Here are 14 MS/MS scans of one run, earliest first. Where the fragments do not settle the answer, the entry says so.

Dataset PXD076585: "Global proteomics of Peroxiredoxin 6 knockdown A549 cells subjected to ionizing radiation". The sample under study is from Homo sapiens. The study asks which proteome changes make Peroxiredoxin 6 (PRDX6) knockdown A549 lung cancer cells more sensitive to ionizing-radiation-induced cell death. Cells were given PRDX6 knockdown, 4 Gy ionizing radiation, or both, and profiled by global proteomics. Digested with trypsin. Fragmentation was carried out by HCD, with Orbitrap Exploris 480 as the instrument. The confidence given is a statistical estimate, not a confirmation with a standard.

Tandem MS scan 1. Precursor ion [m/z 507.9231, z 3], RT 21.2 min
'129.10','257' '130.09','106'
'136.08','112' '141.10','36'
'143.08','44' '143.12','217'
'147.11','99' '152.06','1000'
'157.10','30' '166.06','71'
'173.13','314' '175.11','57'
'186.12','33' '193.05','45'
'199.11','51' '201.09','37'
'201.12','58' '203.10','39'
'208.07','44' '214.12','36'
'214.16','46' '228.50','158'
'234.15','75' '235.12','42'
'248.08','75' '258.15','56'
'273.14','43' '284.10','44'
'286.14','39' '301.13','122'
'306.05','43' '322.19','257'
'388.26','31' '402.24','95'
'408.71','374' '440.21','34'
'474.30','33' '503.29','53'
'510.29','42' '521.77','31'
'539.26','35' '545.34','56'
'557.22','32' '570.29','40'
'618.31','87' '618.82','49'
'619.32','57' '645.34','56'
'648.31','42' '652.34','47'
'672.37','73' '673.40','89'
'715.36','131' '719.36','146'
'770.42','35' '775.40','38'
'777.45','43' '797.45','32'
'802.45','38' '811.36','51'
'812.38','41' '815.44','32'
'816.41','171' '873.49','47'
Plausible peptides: {"LD[Carbamidomethyl]PHNHVLYSNR": "25%", "[Carbamidomethyl]-LDPHNHVLYSNR": "10%", "another sequence or form": "65%"}
Localization is not certain.
Fragment matches (first sequence): 136.08 imm Y | 619.32 y10^2+ M+1 | 258.15 a2 | 618.82 y10^2+ | 652.34 y5 | 570.29 y9^2+ | 286.14 b2 | 539.26 y4

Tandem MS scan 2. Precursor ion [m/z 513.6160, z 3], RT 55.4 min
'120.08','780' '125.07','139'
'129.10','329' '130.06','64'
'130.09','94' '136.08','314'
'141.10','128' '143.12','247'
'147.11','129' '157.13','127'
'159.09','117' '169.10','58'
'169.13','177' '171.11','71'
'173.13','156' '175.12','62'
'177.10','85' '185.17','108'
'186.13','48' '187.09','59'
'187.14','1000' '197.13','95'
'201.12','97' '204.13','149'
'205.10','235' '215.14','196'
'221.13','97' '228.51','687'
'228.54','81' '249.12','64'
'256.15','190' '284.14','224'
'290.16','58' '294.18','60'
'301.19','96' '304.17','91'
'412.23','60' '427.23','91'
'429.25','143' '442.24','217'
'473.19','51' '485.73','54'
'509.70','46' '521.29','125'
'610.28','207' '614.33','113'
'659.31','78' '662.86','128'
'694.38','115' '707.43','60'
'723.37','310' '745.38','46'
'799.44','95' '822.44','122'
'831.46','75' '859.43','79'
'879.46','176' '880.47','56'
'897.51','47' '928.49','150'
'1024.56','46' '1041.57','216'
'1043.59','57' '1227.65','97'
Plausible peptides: no confident match

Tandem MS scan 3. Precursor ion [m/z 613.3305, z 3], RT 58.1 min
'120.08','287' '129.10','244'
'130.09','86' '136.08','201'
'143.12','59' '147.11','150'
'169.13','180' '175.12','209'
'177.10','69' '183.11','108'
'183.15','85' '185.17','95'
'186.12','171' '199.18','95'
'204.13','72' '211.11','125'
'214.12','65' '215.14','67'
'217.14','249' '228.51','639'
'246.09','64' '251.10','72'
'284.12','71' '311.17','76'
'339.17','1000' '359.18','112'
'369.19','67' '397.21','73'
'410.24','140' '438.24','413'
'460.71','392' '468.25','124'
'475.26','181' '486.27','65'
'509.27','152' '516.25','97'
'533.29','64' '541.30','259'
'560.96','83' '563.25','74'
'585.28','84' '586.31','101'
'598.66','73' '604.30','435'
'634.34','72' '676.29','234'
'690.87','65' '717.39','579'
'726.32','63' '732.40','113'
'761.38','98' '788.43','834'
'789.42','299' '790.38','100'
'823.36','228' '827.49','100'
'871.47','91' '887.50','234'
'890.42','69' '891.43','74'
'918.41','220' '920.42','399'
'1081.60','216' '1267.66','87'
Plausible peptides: {"IMNVIGEPID[Carbamidomethyl]ERGPIK": "20%", "IMNVIGEPIDE[Carbamidomethyl]RGPIK": "20%", "another sequence or form": "60%"}
Localization is not certain.
Fragment matches (first sequence): 788.43 y14-H2O^2+ | 541.30 y9^2+ | 217.14 a2 | 129.10 y1-H2O | 1081.60 y9 | 147.11 y1 | 359.18 b3 | 871.47 y7 | 1267.66 y11 | 130.09 y1-NH3 | 634.34 y11^2+ | 690.87 y12^2+

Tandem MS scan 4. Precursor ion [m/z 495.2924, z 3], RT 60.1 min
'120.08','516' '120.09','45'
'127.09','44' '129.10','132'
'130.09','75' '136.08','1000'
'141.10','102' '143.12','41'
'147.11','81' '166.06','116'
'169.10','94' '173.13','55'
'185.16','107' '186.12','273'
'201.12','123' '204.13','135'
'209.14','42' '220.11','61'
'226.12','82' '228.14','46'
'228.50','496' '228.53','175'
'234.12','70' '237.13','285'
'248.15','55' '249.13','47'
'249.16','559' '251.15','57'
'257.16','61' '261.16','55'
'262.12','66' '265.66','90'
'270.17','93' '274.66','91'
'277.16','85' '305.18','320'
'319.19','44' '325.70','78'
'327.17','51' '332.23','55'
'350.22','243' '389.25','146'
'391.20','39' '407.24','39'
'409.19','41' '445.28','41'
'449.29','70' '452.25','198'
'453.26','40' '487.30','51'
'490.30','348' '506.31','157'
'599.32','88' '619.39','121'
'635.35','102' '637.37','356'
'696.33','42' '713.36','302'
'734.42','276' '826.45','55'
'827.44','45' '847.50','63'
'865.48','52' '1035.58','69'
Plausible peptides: {"VHLVGIDIFTGK[Carbamidomethyl]K": "70%", "VHLVGIDIFTGKK[Carbamidomethyl]": "5%", "another sequence or form": "25%"}
Localization is not certain.
Fragment matches (first sequence): 120.08 imm F | 637.37 y5 | 490.30 y4 | 237.13 b2 | 734.42 b7 | 350.22 b3 | 506.31 b5 | 389.25 y3 | 129.10 y1-H2O | 619.39 b6 | 147.11 y1 | 130.09 y1-NH3 | 449.29 b4 | 1035.58 y9 | 847.50 b8 | 332.23 y2 | 865.48 y7 | 319.19 y5^2+ | 209.14 a2 | 407.24 HLVG internal

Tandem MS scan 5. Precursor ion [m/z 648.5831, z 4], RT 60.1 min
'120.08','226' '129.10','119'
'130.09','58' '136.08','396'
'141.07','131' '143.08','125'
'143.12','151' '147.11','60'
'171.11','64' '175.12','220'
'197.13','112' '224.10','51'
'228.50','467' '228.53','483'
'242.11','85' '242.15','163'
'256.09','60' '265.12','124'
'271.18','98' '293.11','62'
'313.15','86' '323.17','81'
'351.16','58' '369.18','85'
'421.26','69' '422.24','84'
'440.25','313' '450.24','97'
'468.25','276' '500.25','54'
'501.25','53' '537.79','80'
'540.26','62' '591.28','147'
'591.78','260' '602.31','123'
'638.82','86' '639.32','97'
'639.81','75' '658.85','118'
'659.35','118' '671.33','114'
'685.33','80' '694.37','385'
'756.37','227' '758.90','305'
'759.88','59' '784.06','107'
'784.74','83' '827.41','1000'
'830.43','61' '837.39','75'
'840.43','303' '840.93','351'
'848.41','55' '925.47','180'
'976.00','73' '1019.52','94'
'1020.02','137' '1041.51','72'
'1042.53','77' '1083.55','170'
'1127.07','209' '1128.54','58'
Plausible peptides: {"AAVPSGASTGIYEALELRDNDK[Carbamidomethyl]TR": "40%", "AAVPSGASTGIYEALELRDND[Carbamidomethyl]KTR": "15%", "AAVPSGASTGIYEALELRD[Carbamidomethyl]NDKTR": "15%", "another sequence or form": "30%"}
Localization is not certain.
Fragment matches (first sequence): 136.08 imm Y | 694.37 y11^2+ | 840.93 y13^2+ M+1 | 758.90 y12^2+ | 840.43 y13^2+ | 175.12 y1 | 1127.07 y20^2+ | 925.47 y15^2+ | 1083.55 y19^2+ | 242.15 b3 | 1020.02 y17^2+ M+1 | 143.08 b2 | 602.31 y9^2+ | 659.35 y10^2+ M+1 | 658.85 y10^2+ | 784.06 y21^3+ | 1019.52 y17^2+ | 313.15 PSGA internal | 242.11 PSG internal | 537.79 y8^2+ | 976.00 y16^2+

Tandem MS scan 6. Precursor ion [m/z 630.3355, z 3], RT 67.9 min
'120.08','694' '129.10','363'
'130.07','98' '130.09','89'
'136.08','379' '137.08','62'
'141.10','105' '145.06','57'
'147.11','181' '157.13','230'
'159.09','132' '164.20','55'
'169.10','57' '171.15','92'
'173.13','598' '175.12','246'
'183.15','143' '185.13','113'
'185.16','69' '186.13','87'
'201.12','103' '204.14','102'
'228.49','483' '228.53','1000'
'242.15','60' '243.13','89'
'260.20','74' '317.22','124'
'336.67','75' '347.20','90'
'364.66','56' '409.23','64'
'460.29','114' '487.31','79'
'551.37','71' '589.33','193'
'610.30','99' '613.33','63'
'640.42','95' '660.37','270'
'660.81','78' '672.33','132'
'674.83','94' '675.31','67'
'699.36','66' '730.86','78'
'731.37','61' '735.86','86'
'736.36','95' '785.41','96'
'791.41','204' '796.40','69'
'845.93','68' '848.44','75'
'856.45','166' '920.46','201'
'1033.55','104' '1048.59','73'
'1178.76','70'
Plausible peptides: {"K[Carbamidomethyl]TQEQLALEMAELTAR": "30%", "KTQE[Carbamidomethyl]QLALEMAELTAR": "25%", "[Carbamidomethyl]-KTQEQLALEMAELTAR": "15%", "another sequence or form": "30%"}
Localization is not certain.
Fragment matches (first sequence): 660.37 y6 | 175.12 y1 | 791.41 y7 | 920.46 y8 | 589.33 y5 | 856.45 b7 | 672.33 b5 | 460.29 y4 | 1033.55 y9 | 785.41 b6 | 347.20 y3 | 336.67 b5^2+

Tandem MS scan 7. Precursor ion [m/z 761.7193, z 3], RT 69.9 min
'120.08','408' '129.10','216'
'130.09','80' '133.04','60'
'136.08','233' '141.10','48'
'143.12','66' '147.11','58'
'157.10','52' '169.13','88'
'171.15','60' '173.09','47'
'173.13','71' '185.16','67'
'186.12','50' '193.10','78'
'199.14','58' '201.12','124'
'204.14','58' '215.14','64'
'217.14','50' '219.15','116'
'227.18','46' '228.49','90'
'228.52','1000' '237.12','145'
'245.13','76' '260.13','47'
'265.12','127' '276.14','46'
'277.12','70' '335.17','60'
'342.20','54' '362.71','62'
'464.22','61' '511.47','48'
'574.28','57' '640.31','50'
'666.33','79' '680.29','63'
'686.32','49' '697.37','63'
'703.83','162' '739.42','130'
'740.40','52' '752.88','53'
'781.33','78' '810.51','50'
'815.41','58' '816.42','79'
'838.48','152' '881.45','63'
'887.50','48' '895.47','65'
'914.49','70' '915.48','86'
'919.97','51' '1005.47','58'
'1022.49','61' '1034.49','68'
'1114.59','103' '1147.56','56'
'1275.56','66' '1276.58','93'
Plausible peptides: {"IRQNVQVFEFQLTSEEM[Carbamidomethyl]K": "70%", "another sequence or form": "30%"}
Fragment matches: 120.08 imm F | 129.10 y1-H2O | 838.48 b7 | 739.42 b6 | 1114.59 b9 | 130.09 y1-NH3 | 781.33 y6 | 680.29 y5 | 1022.49 y8 | 464.22 y3 | 335.17 y2 | 1005.47 y8-NH3 | 147.11 y1

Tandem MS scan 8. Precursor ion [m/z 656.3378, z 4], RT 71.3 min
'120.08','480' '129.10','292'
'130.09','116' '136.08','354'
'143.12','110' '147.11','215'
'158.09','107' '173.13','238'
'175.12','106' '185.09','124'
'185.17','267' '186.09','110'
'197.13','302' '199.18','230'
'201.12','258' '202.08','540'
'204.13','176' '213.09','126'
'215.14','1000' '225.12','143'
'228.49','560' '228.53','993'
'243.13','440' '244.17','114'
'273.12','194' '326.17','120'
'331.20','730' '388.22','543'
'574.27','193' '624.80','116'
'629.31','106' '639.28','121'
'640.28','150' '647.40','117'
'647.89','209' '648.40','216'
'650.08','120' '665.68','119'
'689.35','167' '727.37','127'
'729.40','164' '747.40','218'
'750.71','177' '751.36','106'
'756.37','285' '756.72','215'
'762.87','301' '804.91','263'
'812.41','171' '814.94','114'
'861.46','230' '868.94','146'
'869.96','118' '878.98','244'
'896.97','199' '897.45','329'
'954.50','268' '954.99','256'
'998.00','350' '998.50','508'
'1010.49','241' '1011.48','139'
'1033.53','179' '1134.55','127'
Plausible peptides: {"ELISNASDALDK[Carbamidomethyl]IRYESLTDPSK": "30%", "ELISNASDALDKIRYESLTD[Carbamidomethyl]PSK": "20%", "ELISNASDALDKIRYE[Carbamidomethyl]SLTDPSK": "15%", "ELISNASDALD[Carbamidomethyl]KIRYESLTDPSK": "10%", "another sequence or form": "25%"}
Localization is not certain.
Fragment matches (first sequence): 215.14 a2 | 331.20 y3 | 998.50 y17^2+ M+1 | 243.13 b2 | 136.08 imm Y | 998.00 y17^2+ | 129.10 y1-H2O | 756.37 y20^3+ | 954.50 y16^2+ | 804.91 y13^2+ | 861.46 y14^2+ | 747.40 y7 | 147.11 y1 | 896.97 y15^2+ | 273.12 SNA internal | 1033.53 y18^2+ | 689.35 y18^3+ | 225.12 b2-H2O | 727.37 y19^3+ | 665.68 y17^3+ | 130.09 y1-NH3

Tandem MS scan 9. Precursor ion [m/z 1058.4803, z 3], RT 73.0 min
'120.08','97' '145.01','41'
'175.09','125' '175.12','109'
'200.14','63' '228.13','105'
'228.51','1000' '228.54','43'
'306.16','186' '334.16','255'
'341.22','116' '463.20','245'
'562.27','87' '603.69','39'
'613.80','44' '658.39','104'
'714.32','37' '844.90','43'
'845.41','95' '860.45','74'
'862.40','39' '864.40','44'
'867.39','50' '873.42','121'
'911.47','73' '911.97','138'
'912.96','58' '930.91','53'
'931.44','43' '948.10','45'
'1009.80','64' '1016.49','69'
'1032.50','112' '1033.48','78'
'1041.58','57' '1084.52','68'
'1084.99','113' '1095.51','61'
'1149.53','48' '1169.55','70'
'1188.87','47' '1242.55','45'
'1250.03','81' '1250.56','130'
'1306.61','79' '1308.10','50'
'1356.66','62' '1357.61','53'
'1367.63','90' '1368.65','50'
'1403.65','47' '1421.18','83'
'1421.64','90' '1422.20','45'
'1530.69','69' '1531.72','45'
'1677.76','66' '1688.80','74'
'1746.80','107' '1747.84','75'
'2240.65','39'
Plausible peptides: {"FWEVISDEHGID[Carbamidomethyl]PTGTYHGDSDLQLER": "15%", "FWEVISDEH[Carbamidomethyl]GIDPTGTYHGDSDLQLER": "10%", "FWEVISDEHGIDPTGTYH[Carbamidomethyl]GDSDLQLER": "5%", "another sequence or form": "70%"}
Localization is not certain.
Fragment matches (first sequence): 334.16 b2 | 463.20 b3 | 306.16 a2 | 1032.50 y9 | 175.12 y1 | 658.39 y5 | 120.08 imm F | 562.27 b4 | 1306.61 y23^2+ | 860.45 y7 | 1688.80 y15 | 1169.55 y10 | 1084.52 y19^2+ | 930.91 y16^2+ | 844.90 y15^2+

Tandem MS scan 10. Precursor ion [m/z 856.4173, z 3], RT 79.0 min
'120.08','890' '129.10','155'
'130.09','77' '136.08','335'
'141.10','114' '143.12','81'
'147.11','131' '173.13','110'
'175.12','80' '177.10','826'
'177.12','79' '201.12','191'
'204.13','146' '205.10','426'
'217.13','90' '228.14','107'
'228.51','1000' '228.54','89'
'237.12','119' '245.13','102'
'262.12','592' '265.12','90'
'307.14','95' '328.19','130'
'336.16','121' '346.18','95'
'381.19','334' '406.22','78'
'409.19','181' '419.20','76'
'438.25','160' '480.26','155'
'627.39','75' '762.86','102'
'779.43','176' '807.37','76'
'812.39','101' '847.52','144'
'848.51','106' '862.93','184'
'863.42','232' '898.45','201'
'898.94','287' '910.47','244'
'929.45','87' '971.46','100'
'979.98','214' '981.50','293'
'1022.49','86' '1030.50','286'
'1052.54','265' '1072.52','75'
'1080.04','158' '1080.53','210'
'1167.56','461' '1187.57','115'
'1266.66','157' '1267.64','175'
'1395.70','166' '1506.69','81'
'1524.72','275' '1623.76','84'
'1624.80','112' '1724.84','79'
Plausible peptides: {"GFGFVTYATVEEVDAAMNARPH[Carbamidomethyl]K": "70%", "another sequence or form": "30%"}
Fragment matches: 120.08 imm F | 177.10 a2 | 262.12 b3 | 1167.56 y10 | 205.10 b2 | 136.08 imm Y | 981.50 y8 | 1030.50 y18^2+ | 1524.72 y13 | 1052.54 y9 | 910.47 y7 | 979.98 y17^2+ | 898.45 y16^2+ | 201.12 VT internal | 862.93 y15^2+ | 409.19 b4 | 779.43 y6 | 1395.70 y12 | 438.25 y3 | 1080.04 y19^2+ | 1266.66 y11 | 129.10 y1-H2O | 147.11 y1 | 336.16 TYA internal | 237.12 TY-CO internal | 173.13 VT-CO internal | 762.86 y13^2+ | 812.39 y14^2+ | 971.46 y17-NH3^2+ | 265.12 TY internal | 1506.69 y13-H2O | 1724.84 y15 | 130.09 y1-NH3

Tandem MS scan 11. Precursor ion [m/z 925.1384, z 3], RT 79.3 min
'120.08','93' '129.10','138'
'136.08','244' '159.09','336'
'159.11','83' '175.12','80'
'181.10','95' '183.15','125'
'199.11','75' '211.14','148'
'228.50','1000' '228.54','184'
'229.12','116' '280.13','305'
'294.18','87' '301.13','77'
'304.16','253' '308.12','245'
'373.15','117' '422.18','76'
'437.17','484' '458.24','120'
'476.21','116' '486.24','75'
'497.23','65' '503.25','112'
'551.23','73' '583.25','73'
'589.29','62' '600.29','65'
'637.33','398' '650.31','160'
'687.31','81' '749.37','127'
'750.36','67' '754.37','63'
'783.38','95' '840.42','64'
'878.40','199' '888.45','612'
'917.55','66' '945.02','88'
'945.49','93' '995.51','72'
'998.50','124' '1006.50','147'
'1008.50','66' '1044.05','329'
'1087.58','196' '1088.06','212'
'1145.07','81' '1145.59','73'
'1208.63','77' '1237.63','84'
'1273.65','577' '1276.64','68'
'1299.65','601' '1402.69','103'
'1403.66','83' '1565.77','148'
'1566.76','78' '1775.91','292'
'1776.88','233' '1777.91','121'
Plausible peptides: {"IN[Deamidated]AWNSPTLPIYEPGLKEVVESC[Carbamidomethyl]R": "98%"}
Mods: deamidation on N2 and carbamidomethylation on C23; Formula: C124H193N31O39S; Precursor mass error: +5.1 ppm; Bonds covered: 17 of 23; Protein: UDP-glucose 6-dehydrogenase (UGDH, O60701); Location: 42-65
Fragment matches: 888.45 y15^2+ | 1273.65 y11 | 637.33 y11^2+ | 159.09 imm W | 1044.05 y18^2+ | 1775.91 y15 | 136.08 imm Y | 878.40 y7 | 1087.58 y19^2+ | 650.31 y5 | 211.14 LP internal | 1565.77 y13 | 1006.50 y8 | 749.37 y6 | 183.15 LP-CO internal | 998.50 b9 | 458.24 a4 | 373.15 N[Deamidated]AW internal | 229.12 b2 | 503.25 PIYE internal | 1402.69 y12 | 783.38 y13^2+ | 181.10 PT-H2O internal | 1237.63 y21^2+ | 687.31 b6 | 175.12 y1 | 301.13 WN internal | 1208.63 b11 | 422.18 y3 | 486.24 b4 | 199.11 PT internal | 551.23 y4 | 583.25 b5-NH3 | 995.51 y17^2+ | 600.29 b5

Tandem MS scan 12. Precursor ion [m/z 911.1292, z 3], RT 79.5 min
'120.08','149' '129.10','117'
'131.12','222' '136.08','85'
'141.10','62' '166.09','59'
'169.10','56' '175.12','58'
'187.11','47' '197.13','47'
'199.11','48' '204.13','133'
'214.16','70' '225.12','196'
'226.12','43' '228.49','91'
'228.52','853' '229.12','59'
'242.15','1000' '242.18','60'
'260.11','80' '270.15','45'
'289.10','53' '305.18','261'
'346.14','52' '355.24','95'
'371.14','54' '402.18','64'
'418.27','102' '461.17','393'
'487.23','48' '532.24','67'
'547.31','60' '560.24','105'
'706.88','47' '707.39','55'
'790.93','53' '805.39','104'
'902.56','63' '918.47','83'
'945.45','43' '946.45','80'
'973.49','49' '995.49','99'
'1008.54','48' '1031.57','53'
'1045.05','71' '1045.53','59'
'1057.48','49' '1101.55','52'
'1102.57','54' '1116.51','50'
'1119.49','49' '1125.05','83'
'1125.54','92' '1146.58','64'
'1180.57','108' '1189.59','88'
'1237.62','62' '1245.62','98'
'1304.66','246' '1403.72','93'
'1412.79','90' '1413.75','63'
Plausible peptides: not identified

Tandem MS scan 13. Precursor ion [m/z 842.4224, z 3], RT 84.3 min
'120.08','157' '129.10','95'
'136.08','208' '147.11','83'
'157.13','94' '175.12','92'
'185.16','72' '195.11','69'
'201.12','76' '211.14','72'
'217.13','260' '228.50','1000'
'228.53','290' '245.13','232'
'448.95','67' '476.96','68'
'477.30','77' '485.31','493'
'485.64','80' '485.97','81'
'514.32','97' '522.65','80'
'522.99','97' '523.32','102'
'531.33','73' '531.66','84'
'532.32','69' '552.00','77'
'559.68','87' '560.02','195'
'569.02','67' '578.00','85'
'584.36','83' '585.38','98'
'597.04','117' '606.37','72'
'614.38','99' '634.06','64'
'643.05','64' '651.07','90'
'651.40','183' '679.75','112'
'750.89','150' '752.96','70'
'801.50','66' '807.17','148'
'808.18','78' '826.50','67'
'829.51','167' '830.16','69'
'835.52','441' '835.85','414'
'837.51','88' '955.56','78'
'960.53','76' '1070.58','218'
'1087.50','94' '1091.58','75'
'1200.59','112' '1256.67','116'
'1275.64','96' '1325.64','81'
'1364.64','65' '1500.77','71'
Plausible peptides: {"KGWEVVESD[Carbamidomethyl]LYAMNFNPIISR": "10%", "KGWEVVE[Carbamidomethyl]SDLYAMNFNPIISR": "10%", "KGWE[Carbamidomethyl]VVESDLYAMNFNPIISR": "10%", "another sequence or form": "70%"}
Localization is not certain.
Fragment matches (first sequence): 245.13 y2-NH3 | 136.08 imm Y | 120.08 imm F | 1200.59 b10 | 585.38 y5 | 1087.50 b9 | 175.12 y1 | 960.53 y8 | 1091.58 y9

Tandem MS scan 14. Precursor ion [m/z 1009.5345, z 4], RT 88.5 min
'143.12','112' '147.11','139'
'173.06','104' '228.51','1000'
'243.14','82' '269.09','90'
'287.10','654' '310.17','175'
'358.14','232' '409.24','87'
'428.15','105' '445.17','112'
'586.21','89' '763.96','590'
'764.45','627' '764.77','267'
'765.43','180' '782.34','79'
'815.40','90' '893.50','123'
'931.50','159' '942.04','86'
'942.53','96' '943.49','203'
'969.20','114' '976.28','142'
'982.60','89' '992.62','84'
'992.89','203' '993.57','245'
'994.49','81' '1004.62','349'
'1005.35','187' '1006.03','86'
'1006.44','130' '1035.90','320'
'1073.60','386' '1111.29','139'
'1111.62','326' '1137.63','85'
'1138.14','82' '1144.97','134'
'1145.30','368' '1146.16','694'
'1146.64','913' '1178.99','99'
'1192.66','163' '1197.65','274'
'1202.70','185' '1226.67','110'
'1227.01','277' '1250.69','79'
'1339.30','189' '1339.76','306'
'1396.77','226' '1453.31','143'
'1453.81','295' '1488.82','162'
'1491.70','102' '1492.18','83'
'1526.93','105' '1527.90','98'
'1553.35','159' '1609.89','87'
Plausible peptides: {"DGNASGTTLLEALDC[Carbamidomethyl]ILPPTRPTDK[Carbamidomethyl]PLRLPLQDVYK": "25%", "DGNASGTTLLEALDC[Carbamidomethyl]ILPPTRPTDKPLRLPLQD[Carbamidomethyl]VYK": "10%", "another sequence or form": "65%"}
Localization is not certain.
Fragment matches (first sequence): 1146.16 y19^2+ | 287.10 b3 | 763.96 y12^2+ | 1073.60 y27^3+ | 1145.30 y29^3+ M+1 | 1111.62 y28^3+ M+1 | 1035.90 y26^3+ | 1453.81 y24^2+ M+1 | 1227.01 y32^3+ M+1 | 1197.65 y31^3+ | 358.14 b4 | 1396.77 y23^2+ | 992.89 y25^3+ | 1202.70 y20^2+ | 310.17 y2 | 1488.82 y25^2+ | 1553.35 y26^2+ | 931.50 y23^3+ | 1453.31 y24^2+ | 1111.29 y28^3+ | 147.11 y1 | 1144.97 y29^3+ | 969.20 y24^3+ | 445.17 b5 | 1226.67 y32^3+ | 428.15 b5-NH3 | 1526.93 y12 | 173.06 b2 | 269.09 b3-H2O | 586.21 b7-NH3 | 409.24 y3 | 1609.89 y27^2+ | 1137.63 y19-NH3^2+ | 243.14 LE internal